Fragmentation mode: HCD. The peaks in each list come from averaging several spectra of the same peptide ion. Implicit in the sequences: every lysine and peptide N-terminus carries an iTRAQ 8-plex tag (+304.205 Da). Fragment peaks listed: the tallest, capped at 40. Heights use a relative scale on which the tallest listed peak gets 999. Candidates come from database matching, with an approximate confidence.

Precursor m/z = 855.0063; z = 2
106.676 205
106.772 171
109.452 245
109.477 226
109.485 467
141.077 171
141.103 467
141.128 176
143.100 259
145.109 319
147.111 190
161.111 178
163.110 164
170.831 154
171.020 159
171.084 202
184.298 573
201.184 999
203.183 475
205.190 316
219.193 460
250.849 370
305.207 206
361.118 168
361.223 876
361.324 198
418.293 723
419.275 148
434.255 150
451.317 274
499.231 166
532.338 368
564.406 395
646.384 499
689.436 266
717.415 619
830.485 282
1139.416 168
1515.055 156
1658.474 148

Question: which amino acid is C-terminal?
K, lysine.

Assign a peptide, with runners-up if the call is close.
LNNAILAEDK, probability 0.99

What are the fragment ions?
305.207 (intact tag), 418.293 (b1), 451.317 (y1), 532.338 (b2), 646.384 (b3), 717.415 (b4), 830.485 (b5)

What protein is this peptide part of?
Adenosine kinase 1 (ADK1, Q9SF85), residues 36 to 45 (other genes whose proteins hold it: 1).

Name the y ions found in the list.
y1.